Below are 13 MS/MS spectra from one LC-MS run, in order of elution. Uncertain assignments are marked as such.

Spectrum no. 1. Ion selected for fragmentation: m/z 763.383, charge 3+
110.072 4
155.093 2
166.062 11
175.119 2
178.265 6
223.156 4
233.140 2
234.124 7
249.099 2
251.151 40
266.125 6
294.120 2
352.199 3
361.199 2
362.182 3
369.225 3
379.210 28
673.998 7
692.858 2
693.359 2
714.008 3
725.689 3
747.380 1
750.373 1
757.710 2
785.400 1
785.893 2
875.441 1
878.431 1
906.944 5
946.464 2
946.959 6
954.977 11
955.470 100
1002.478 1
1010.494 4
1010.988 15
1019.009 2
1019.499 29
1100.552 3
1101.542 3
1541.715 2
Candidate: IHQPGGQAN[+0.9840]QRPQQSYQPPR
Confidence in the match: 0.75
Could also be: IHQPGGQANQ[+0.9840]RPQQSYQPPR - 0.15; IHQPGGQANQRPQ[+0.9840]QSYQPPR - 0.05
Assignments (first sequence):
y17^2+: 955.47
b2: 251.15
y18^2+: 1019.50
b3: 379.21
y18-NH3^2+: 1010.99
int. HQ: 266.13
y17-NH3^2+: 946.96
y16^2+: 906.94
y18-H2O^2+: 1010.49
imm(H): 110.07
a2: 223.16
y3-NH3: 352.20
y3: 369.23
b3-NH3: 362.18
y9: 1100.55
y19^3+: 725.69
b3-H2O: 361.20
y17-H2O^2+: 946.46
y13^2+: 785.89
y11^2+: 692.86
y11^2+ isotope: 693.36
parent-NH3^3+: 757.71
b2-H2O: 233.14
y1: 175.12
y7: 875.44
y15^2+: 878.43
y12^2+: 750.37
y6: 747.38

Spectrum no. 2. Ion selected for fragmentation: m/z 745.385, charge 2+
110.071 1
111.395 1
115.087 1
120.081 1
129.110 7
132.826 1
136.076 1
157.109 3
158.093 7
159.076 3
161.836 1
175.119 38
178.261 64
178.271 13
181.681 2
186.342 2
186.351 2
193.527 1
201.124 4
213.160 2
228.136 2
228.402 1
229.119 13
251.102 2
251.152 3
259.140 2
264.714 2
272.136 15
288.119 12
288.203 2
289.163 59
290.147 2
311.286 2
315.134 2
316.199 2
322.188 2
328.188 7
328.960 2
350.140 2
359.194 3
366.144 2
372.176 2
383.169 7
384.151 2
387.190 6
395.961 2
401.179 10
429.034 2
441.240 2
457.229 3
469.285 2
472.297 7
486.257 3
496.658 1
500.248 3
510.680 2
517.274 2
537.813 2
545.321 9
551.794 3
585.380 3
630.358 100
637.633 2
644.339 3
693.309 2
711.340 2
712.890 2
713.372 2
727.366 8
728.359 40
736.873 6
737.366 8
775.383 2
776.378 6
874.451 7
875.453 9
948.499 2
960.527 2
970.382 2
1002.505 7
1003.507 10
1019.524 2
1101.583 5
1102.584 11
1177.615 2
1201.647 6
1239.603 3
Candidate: TGEVVQVMPKEDR as its M+2 isotope
Confidence in the match: 0.99
Could also be: -
Assignments:
y1: 175.12
y2-H2O: 272.14
b3: 288.12
y9 isotope: 1102.58
y3-H2O: 401.18
y8 isotope: 1003.51
y7 isotope: 875.45
y7: 874.45
y8: 1002.51
y1-NH3: 158.09
b4: 387.19
y9: 1101.58
y5: 644.34
a4: 359.19
b2: 159.08
y1-H2O: 157.11
b5: 486.26
y6: 775.38
y2: 290.15

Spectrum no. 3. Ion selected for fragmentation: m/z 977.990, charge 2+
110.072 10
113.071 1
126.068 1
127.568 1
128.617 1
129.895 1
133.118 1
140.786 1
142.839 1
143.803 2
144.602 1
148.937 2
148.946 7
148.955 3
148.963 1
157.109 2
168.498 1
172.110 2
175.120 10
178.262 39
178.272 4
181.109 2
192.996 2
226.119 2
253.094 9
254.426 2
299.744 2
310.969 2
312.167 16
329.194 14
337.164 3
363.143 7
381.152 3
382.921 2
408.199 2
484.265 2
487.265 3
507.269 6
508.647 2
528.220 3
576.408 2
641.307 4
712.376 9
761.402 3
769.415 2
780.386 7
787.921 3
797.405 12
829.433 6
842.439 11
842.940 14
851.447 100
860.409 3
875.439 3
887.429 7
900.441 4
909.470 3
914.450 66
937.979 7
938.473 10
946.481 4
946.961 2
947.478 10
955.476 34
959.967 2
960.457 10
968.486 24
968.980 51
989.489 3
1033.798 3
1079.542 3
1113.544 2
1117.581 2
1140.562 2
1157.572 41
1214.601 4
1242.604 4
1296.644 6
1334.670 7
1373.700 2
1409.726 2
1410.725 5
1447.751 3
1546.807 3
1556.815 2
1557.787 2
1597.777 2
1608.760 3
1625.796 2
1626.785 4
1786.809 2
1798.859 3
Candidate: HDQFLRPANYPQGTPGR as its M+1 isotope
Confidence in the match: 0.99
Could also be: -
Assignments:
y15^2+: 851.45
parent-NH3^2+: 968.98
y11: 1157.57
parent-H2O^2+: 968.49
y3-NH3: 312.17
y15-NH3^2+: 842.94
y3: 329.19
b6: 797.41
y15-H2O^2+: 842.44
imm(H): 110.07
y1: 175.12
b2: 253.09
y7: 712.38
b6-NH3: 780.39
b3-H2O: 363.14
y12-NH3: 1296.64
y13-NH3 isotope: 1410.73
y16-NH3^2+: 900.44
b10: 1242.60
b5: 641.31
y8: 875.44
y5: 487.27
b14-NH3: 1608.76
b3: 381.15
b9: 1079.54
b4: 528.22
y9: 989.49
b14: 1625.80
y13-NH3: 1409.73
a6: 769.42
int. PQ: 226.12
y1-H2O: 157.11

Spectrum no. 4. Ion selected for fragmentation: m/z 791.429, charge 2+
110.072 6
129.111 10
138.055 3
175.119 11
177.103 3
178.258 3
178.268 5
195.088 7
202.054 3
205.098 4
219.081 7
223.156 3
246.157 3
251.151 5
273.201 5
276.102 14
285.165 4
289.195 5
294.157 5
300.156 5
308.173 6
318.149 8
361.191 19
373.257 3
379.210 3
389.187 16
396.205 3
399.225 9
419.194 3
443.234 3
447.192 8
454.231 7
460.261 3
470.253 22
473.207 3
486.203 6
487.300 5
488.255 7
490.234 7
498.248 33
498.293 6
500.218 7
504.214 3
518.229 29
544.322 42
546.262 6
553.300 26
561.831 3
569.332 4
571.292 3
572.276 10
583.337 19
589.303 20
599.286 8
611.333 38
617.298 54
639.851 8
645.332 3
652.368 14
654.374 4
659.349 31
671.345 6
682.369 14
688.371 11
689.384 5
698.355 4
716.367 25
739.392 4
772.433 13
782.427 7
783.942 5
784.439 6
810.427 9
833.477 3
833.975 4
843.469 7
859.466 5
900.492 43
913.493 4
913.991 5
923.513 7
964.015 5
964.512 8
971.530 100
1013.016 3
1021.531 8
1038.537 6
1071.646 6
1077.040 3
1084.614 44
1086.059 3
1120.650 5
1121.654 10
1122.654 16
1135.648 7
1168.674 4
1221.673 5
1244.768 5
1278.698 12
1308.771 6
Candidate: GFVGHIAGAIN[+0.9840]GAAVAR
Confidence in the match: 0.99
Could also be: -
Assignments:
y11: 971.53
y12: 1084.61
y10: 900.49
y6: 544.32
b6: 611.33
b5: 498.25
y7: 659.35
a5: 470.25
a6: 583.34
b4: 361.19
b7: 682.37
y8: 772.43
y14: 1278.70
y1: 175.12
b9: 810.43
y14^2+: 639.85
y9: 843.47
parent-H2O^2+: 782.43
b10: 923.51
int. GH: 195.09
imm(H): 110.07
int. GHI: 308.17
b11: 1038.54
y13: 1221.67
y5: 487.30
int. AIN[+0.9840]: 300.16
int. HI: 251.15
int. VGH: 294.16
y15^2+: 689.38
b2: 205.10
a7: 654.37
b8: 739.39
a2: 177.10
int. HI-CO: 223.16
y2: 246.16
int. GHIA: 379.21

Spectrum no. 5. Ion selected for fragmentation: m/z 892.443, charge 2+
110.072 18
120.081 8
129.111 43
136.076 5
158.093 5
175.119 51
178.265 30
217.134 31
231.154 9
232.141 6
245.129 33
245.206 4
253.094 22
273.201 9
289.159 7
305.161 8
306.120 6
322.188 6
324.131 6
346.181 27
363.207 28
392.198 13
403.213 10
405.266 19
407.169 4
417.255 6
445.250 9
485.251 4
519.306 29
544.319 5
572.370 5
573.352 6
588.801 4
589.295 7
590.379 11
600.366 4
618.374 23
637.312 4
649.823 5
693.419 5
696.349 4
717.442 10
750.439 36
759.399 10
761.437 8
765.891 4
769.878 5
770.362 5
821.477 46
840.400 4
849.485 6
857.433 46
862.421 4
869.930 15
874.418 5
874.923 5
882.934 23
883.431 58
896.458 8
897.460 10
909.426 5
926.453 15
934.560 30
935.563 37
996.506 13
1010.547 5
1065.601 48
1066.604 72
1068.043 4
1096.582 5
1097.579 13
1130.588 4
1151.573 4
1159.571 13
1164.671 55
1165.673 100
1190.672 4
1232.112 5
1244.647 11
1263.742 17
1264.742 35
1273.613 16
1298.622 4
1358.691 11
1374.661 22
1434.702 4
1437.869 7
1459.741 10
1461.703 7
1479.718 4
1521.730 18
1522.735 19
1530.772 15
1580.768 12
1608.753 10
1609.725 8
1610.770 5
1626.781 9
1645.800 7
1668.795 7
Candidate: HDATN[+0.9840]FSLHGLWPMR as its M+1 isotope
Confidence in the match: 0.60
Could also be: -
Assignments:
parent-NH3^2+: 883.43
y1: 175.12
parent-H2O^2+: 882.93
b2: 253.09
imm(H): 110.07
y13: 1530.77
y9 isotope: 1097.58
y11: 1358.69
y12: 1459.74
b14: 1608.75
y7 isotope: 897.46
y3: 403.21
y6: 759.40
y7: 896.46
imm(F): 120.08
y14: 1645.80
y4: 589.30
b3-H2O: 306.12
b3: 324.13
y9: 1096.58
y1-NH3: 158.09
b4-H2O: 407.17
y13^2+: 765.89

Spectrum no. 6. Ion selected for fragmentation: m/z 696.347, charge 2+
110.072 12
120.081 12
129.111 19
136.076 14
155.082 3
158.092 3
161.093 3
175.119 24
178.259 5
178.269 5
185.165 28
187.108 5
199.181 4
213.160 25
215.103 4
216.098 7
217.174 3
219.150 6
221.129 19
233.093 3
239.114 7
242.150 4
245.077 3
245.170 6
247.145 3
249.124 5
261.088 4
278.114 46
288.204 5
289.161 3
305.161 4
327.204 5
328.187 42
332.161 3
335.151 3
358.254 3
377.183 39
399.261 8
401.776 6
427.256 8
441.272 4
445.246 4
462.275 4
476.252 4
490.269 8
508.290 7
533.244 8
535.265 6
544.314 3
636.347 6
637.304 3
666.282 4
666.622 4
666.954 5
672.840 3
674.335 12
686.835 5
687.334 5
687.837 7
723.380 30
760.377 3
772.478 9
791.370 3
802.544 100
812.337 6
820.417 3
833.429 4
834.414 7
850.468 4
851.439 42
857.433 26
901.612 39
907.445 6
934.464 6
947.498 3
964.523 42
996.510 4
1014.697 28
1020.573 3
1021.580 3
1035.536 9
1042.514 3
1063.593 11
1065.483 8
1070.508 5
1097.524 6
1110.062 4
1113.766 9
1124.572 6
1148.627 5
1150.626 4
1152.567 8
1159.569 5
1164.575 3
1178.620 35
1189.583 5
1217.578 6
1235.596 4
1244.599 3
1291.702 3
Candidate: TNYRPQFYFR
Confidence in the match: 0.80
Could also be: -
Assignments:
y6: 857.43
y1: 175.12
imm(Y): 136.08
imm(F): 120.08
parent-NH3^2+: 687.84
b2: 216.10
b9: 1217.58
b4: 535.27
b7: 907.45
b8: 1070.51
y8-NH3: 1159.57
a9: 1189.58
y7-NH3: 996.51
y2-NH3: 305.16
b6: 760.38
a8: 1042.51
y1-NH3: 158.09

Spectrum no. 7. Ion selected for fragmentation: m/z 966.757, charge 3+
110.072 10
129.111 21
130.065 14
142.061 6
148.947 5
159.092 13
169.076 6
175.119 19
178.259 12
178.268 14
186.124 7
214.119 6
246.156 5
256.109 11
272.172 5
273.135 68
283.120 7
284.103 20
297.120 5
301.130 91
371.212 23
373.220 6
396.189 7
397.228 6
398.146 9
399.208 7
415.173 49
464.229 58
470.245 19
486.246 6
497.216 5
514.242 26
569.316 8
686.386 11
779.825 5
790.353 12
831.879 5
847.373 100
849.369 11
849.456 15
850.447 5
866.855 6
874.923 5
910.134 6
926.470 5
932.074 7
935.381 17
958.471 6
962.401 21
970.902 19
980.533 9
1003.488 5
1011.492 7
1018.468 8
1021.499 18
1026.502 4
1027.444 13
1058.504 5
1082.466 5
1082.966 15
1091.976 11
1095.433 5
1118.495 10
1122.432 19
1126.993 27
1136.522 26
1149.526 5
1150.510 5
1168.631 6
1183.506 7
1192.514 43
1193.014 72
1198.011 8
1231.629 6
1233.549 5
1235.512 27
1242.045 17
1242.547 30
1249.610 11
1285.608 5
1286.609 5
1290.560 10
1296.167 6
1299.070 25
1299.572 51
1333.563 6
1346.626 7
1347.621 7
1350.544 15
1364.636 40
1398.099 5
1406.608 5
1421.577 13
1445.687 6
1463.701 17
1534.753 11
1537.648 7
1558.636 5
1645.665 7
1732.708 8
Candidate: NWNVMAQIAHSSHADLC[+57.0215]DGPNDGMTR as its M+1 isotope
Confidence in the match: 0.99
Could also be: -
Assignments:
y8: 847.37
b2: 301.13
y22^2+ isotope: 1193.01
a2: 273.14
y4: 464.23
y24^2+ isotope: 1299.57
b3: 415.17
y22^2+: 1192.51
y23^2+ isotope: 1242.55
y21^2+: 1126.99
y11: 1235.51
b4: 514.24
y24^2+: 1299.07
y9: 962.40
b2-NH3: 284.10
y10: 1122.43
y1: 175.12
y18^2+: 970.90
y17^2+: 935.38
y23^2+: 1242.05
y12: 1350.54
y20-NH3^2+: 1082.97
imm(W): 159.09
y13: 1421.58
y19^2+: 1027.44
y7: 790.35
y24-NH3^2+: 1290.56
imm(H): 110.07
b3-NH3: 398.15
y16: 1732.71
y22-H2O^2+: 1183.51
b2-H2O: 283.12
y15: 1645.67
int. NV-CO: 186.12
y16^2+: 866.86
int. NV: 214.12
a4: 486.25
y20-H2O^2+: 1082.47
y14: 1558.64
b15^2+: 831.88
y14^2+: 779.83
b4-NH3: 497.22

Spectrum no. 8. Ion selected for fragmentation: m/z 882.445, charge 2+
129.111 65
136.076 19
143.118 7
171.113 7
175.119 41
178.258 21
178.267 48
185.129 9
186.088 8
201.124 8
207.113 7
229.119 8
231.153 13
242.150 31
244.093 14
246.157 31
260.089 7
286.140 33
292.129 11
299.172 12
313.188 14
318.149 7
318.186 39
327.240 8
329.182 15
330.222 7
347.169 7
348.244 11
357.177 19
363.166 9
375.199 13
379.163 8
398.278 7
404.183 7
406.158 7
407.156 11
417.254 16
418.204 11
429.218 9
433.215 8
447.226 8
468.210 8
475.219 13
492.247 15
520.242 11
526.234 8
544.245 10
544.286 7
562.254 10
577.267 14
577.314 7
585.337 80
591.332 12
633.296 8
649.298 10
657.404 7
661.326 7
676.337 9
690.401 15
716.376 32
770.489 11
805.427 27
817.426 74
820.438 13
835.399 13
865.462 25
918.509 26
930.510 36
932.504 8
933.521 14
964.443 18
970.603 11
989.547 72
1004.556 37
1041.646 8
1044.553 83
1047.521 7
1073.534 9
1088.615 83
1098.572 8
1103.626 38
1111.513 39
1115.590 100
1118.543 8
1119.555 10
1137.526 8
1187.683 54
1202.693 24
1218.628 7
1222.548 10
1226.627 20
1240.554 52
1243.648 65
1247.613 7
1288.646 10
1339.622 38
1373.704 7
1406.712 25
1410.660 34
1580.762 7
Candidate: LGDAYQANLTMPIEAR as its M+1 isotope
Confidence in the match: 0.99
Could also be: -
Assignments:
y10: 1115.59
y9: 1044.55
y5: 585.34
y7: 817.43
y11: 1243.65
y1: 175.12
y8: 930.51
b3: 286.14
y6: 716.38
y2: 246.16
y12: 1406.71
y11-NH3: 1226.63
imm(Y): 136.08
b4: 357.18
a4: 329.18
a5: 492.25
int. GDA: 244.09
y3: 375.20
int. ANL: 299.17
b5: 520.24
int. GDAY: 407.16
int. AYQ: 363.17
y10-NH3: 1098.57
b10: 1047.52
b2: 171.11
a2: 143.12

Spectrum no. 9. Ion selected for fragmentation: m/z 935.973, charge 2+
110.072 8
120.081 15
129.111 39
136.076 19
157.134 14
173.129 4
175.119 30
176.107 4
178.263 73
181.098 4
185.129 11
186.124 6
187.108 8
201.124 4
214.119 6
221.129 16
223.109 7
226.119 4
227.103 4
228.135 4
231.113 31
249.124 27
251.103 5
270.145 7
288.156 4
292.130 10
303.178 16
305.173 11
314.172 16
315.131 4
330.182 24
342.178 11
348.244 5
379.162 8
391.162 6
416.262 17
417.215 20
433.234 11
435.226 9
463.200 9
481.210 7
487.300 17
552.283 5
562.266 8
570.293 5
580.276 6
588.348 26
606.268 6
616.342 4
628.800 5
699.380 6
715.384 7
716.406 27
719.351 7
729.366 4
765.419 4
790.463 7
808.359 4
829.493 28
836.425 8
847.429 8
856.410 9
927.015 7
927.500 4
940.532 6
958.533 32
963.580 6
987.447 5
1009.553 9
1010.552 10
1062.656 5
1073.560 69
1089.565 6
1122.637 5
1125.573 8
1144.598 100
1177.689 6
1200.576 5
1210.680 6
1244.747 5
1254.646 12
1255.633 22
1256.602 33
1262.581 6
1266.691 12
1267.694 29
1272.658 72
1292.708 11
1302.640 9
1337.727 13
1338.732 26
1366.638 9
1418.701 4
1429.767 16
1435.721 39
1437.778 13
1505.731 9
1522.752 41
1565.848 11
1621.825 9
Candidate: FTVSYQADELQTALQR as its M+1 isotope
Confidence in the match: 0.99
Could also be: -
Assignments:
y10: 1144.60
y11: 1272.66
y9: 1073.56
y13: 1522.75
y12: 1435.72
y8: 958.53
b2-H2O: 231.11
y1: 175.12
y7: 829.49
y6: 716.41
b2: 249.12
y5: 588.35
b3-H2O: 330.18
y11-NH3: 1255.63
b4-H2O: 417.22
imm(Y): 136.08
y3: 416.26
y4: 487.30
y2: 303.18
a2: 221.13
imm(F): 120.08
int. AL-CO: 157.13
y11-H2O: 1254.65
int. AL: 185.13
int. YQ: 292.13
b4: 435.23
y14: 1621.83
y13-NH3: 1505.73
int. VS: 187.11
int. SYQ: 379.16
int. SY-CO: 223.11
int. TVS-H2O: 270.15
b5-H2O: 580.28
y8-H2O: 940.53
y6-NH3: 699.38
int. SY: 251.10
int. TV: 201.12
y12-NH3: 1418.70
int. TV-CO: 173.13
int. QAD: 315.13
int. TVS: 288.16

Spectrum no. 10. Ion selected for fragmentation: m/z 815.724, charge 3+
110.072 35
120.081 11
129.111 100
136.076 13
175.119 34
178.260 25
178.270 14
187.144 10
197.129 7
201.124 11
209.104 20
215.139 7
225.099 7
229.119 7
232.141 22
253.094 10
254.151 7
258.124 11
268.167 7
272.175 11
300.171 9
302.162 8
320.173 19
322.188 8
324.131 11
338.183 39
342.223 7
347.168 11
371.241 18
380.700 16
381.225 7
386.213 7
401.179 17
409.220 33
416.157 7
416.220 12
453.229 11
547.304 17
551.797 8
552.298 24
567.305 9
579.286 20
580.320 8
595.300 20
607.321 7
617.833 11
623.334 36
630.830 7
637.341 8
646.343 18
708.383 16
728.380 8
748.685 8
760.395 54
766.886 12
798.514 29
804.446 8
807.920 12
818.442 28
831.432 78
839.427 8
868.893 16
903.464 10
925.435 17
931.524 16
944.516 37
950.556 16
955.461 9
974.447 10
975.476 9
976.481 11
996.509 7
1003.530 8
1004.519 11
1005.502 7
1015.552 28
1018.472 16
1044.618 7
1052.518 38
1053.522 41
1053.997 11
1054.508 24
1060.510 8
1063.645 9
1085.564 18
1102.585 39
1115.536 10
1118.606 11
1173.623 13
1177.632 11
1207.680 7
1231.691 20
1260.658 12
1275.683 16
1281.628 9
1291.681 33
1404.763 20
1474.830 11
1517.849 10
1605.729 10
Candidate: LSHAWLMDDDSASAIAHAVMFR as its M+1 isotope
Confidence in the match: 0.99
Could also be: -
Assignments:
y7: 831.43
y6: 760.40
y10: 1102.59
b3: 338.18
y8: 944.52
y5: 623.33
imm(H): 110.07
y1: 175.12
b4: 409.22
y9: 1015.55
y4: 552.30
y19^2+ isotope: 1054.51
b5: 595.30
int. HA: 209.10
b3-H2O: 320.17
y10-NH3: 1085.56
y17^2+: 925.44
y6^2+: 380.70
b6: 708.38
y16^2+: 868.89
y18^2+: 1018.47
y11: 1173.62
y12: 1260.66
y7^2+: 416.22
int. AW: 258.12
y3: 453.23
y19^2+: 1054.00
int. WL-CO: 272.18
imm(F): 120.08
b2: 201.12
y15: 1605.73
int. WL: 300.17
a5: 567.31
b7: 839.43
y20^3+: 748.69
y10^2+: 551.80
y2: 322.19
a4: 381.23
int. SH: 225.10
y12^2+: 630.83

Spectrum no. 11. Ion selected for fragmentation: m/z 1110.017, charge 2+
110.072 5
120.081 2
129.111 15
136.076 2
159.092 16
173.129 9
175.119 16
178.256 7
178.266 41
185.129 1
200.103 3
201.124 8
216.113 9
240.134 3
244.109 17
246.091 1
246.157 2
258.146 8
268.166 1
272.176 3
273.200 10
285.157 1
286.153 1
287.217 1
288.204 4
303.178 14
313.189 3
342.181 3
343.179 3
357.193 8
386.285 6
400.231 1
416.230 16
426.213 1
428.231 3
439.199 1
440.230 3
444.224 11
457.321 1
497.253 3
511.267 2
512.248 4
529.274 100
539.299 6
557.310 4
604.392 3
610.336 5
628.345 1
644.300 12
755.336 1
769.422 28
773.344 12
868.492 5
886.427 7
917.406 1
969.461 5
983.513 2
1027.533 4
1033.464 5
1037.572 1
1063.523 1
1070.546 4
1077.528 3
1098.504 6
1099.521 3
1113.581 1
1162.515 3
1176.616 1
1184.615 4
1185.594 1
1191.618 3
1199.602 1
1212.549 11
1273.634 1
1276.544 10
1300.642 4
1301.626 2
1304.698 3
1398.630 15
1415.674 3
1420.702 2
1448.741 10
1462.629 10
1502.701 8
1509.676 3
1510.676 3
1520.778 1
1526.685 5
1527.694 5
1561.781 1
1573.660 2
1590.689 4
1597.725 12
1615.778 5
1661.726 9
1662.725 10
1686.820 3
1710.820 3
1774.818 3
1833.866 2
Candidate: TVGWIAQWNEM[+15.9949]IEDPEQR as its M+1 isotope
Confidence in the match: 0.99
Could also be: -
Assignments:
y4: 529.27
int. GW: 244.11
a4: 416.23
y1: 175.12
imm(W): 159.09
y11-CH4SO: 1398.63
y2: 303.18
y5: 644.30
y13-CH4SO: 1597.73
y6: 773.34
b4: 444.22
y10-CH4SO: 1212.55
y10: 1276.54
y13 isotope: 1662.73
y11: 1462.63
int. GW-CO: 216.11
a2: 173.13
y13: 1661.73
int. GWI: 357.19
b2: 201.12
b3: 258.15
y7: 886.43
y9-CH4SO: 1098.50
b5-H2O: 539.30
y8: 1033.46
y8-CH4SO: 969.46
y12-CH4SO isotope: 1527.69
y12-CH4SO: 1526.69
b6-H2O: 610.34
b5: 557.31
y12: 1590.69
y4-NH3: 512.25
int. GWIA: 428.23
y9: 1162.52
y14: 1774.82
y14-CH4SO: 1710.82
b3-H2O: 240.13
int. VGW: 343.18
int. AQ: 200.10
int. IAQ: 313.19
y12-NH3: 1573.66
y4-H2O: 511.27
y2-NH3: 286.15
b6: 628.35
b4-H2O: 426.21
y6-H2O: 755.34
int. IA: 185.13

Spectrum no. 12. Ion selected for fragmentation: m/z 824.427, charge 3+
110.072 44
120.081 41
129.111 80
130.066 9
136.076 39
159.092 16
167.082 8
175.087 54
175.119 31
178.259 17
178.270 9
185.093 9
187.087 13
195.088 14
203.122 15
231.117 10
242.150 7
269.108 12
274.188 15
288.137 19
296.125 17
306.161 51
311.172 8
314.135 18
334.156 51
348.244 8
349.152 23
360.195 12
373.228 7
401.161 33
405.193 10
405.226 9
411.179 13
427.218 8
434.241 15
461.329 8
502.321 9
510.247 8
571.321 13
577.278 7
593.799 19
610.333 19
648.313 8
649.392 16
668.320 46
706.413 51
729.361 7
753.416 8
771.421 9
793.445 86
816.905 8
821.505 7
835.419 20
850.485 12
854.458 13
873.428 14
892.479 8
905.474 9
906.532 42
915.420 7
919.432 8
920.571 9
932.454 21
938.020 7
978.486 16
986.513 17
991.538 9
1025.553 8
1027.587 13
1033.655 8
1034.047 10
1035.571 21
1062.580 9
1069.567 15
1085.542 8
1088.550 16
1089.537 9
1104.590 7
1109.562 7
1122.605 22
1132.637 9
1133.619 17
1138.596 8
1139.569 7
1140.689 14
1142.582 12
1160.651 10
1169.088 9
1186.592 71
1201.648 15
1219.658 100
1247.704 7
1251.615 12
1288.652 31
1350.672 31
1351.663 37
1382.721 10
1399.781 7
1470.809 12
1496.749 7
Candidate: FWASGISLIAHPVNPNVPAVHMN
Confidence in the match: 0.90
Could also be: -
Assignments:
a2: 306.16
b2: 334.16
y6: 668.32
imm(H): 110.07
imm(F): 120.08
y3: 401.16
y12: 1288.65
y9: 978.49
imm(W): 159.09
y21^2+: 1069.57
y20^2+: 1034.05
b3: 405.19
int. AHPV: 405.23
y17^2+: 905.47
int. PVN: 311.17
b21^2+: 1104.59
y14: 1496.75

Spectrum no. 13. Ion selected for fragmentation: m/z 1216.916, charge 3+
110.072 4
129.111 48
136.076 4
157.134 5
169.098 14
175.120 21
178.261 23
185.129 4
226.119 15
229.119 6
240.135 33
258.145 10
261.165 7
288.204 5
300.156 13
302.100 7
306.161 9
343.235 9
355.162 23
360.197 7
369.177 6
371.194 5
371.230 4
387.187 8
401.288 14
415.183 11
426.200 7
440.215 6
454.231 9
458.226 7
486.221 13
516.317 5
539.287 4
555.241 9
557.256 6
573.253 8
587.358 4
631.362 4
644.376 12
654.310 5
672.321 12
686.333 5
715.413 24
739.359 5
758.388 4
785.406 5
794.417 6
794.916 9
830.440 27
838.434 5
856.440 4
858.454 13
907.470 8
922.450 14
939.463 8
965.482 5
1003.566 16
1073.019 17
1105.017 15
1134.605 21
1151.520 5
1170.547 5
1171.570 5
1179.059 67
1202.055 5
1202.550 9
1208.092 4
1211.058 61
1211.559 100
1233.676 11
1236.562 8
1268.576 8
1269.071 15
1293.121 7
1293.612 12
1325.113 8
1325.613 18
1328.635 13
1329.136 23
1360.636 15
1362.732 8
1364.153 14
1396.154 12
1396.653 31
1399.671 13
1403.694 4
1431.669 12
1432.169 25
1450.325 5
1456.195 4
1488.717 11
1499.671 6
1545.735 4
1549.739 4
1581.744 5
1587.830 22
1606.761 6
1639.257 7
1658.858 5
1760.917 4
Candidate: VSAIDADLAAALDPDSEDRVTQLENDQVLM[+15.9949]EMR as its M+2 isotope
Confidence in the match: 0.95
Could also be: -
Assignments:
y20^2+ isotope: 1211.56
y20-CH4SO^2+: 1179.06
y20^2+: 1211.06
b3-H2O: 240.14
y24^2+ isotope: 1396.65
y25^2+ isotope: 1432.17
y23-CH4SO^2+ isotope: 1329.14
y1: 175.12
y22^2+ isotope: 1325.61
y18-CH4SO^2+: 1073.02
y23^2+: 1360.64
y18^2+: 1105.02
y21^2+ isotope: 1269.07
b2-H2O: 169.10
y7: 922.45
y24-CH4SO^2+: 1364.15
y25-CH4SO^2+: 1399.67
y7-CH4SO: 858.45
y23-CH4SO^2+: 1328.64
int. AID: 300.16
y24^2+: 1396.15
y25^2+: 1431.67
b7: 672.32
int. IDAD: 415.18
b3: 258.15
a4: 343.24
y2: 306.16
y20-NH3^2+: 1202.55
y15^2+: 939.46
y22^2+: 1325.11
y15-CH4SO^2+: 907.47
int. SAID: 387.19
y21^2+: 1268.58
y22-CH4SO^2+: 1293.12
int. DAD: 302.10
int. VLM[+15.9949]: 360.20
b30^2+: 1606.76
b9-H2O: 838.43
b7-H2O: 654.31
int. QLE: 371.19
y9: 1151.52
b8: 785.41
y20-H2O^2+: 1202.06
b9: 856.44
b6-H2O: 539.29
y27^2+: 1545.74
b4: 371.23

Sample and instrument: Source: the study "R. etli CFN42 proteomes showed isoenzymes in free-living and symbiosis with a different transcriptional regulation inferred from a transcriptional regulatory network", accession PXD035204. Organism: Rhizobium etli CFN 42. Comparative proteomics of Rhizobium etli CFN42 grown free-living for 6 h in ammonium-succinate minimal medium versus bacteroids isolated from Phaseolus vulgaris nodules at 18 days post-inoculation. Protein profiles were used to identify condition-specific isoenzymes and to infer transcriptional regulatory networks for each state. The sample: strain: CFN42; material: free-living cells; setting: free-living culture; time: 6 h growth; medium: minimal medium with ammonium chloride and succinate. Proteolysis was carried out with trypsin. How were the spectra acquired? On LTQ, using HCD.